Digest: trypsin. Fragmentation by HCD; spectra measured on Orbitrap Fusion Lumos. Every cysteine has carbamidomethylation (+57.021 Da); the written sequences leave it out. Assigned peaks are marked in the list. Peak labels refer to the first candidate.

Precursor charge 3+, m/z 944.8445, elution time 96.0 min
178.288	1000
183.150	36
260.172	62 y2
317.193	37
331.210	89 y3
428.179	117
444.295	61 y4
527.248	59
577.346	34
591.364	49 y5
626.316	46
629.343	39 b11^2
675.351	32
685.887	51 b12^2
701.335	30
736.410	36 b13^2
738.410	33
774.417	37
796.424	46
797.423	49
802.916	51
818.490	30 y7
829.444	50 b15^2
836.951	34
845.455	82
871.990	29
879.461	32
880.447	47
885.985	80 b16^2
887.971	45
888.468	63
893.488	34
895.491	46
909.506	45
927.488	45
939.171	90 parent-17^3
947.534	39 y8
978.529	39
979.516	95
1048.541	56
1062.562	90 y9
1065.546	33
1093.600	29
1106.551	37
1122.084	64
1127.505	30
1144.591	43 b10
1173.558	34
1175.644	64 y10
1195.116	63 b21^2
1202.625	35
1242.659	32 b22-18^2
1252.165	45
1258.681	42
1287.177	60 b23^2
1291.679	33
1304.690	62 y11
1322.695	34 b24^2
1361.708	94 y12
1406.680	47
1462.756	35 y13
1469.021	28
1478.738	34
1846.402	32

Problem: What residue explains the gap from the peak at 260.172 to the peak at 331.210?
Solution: It works out to 71.038, which fits alanine (A) (residue mass 71.037).

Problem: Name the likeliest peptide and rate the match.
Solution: LKDM[+15.9949]ALEDVLIITGELDENLFLAAR[+14.0157]
Confidence: probable, 90%

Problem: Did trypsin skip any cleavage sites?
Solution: Yes: after K2 (1 in all).

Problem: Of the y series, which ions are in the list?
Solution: y2, y3, y4, y5, y7, y8, y9, y10, y11, y12 and y13.